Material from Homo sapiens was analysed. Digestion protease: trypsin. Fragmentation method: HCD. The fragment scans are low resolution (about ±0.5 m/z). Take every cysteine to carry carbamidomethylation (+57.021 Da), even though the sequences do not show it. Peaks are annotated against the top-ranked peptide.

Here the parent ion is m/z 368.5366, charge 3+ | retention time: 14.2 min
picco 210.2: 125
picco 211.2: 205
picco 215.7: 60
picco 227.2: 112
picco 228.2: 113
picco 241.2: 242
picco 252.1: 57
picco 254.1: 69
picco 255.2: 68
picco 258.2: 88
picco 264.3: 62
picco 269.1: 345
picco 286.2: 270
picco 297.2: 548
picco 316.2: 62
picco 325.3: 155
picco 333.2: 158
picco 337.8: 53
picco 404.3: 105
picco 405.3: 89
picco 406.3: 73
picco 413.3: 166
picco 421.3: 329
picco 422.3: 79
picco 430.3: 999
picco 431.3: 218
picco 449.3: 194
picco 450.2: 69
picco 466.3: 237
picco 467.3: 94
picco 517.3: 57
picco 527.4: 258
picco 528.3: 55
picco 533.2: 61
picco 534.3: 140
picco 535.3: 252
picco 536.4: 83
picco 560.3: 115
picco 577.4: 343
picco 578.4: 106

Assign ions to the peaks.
{"333.2": "y3", "430.3": "y4", "215.7": "y4²⁺", "527.4": "y5", "264.3": "y5²⁺", "286.2": "b2", "449.3": "b3", "577.4": "b4", "337.8": "b5²⁺", "316.2": "y3-NH3", "413.3": "y4-NH3", "269.1": "b2-NH3", "421.3": "a3", "450.2": "b3 13C", "528.3": "y5 13C", "578.4": "b4 13C"}

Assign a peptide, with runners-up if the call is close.
- REYKPPGTR, probability 0.98

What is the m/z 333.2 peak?
The peak at m/z 333.2 comes from y3, that is, the last 3 residues (GTR), charge 1+.

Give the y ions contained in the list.
y3, y4 and y5.

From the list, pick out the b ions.
b2, b3, b4 and b5.